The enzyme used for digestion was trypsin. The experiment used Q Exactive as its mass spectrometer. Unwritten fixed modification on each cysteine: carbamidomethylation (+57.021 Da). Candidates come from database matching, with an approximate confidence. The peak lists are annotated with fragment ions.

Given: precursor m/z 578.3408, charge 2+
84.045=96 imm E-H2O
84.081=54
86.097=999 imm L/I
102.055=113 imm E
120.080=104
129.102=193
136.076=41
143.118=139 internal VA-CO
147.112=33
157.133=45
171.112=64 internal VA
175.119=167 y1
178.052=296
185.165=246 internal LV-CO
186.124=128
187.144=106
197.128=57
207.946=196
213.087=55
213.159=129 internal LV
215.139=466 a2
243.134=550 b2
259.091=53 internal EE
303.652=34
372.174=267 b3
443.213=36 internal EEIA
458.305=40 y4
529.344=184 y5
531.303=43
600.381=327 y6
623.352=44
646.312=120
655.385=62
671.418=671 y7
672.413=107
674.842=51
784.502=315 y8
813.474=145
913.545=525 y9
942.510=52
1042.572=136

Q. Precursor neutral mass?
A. 1154.667 Da. Working: subtract the proton mass 1.00728 from the m/z, then multiply by 2.

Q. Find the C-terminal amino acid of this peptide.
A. Arginine, i.e. R.

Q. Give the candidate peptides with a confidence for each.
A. IEEIAAALVAR
Certainty: 0.99
Close rivals: nothing close

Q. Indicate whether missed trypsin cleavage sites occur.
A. Count: 0.

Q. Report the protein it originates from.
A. Cytochrome P450 (RAM_41040, A0A9R0P5P2), residues 119 to 129.

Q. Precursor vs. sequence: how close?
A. The error is +1.0 ppm relative to the theoretical m/z of 578.3402.

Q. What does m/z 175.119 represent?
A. The ion observed at m/z 175.119 is y1. It represents the last residue (R), charge 1+.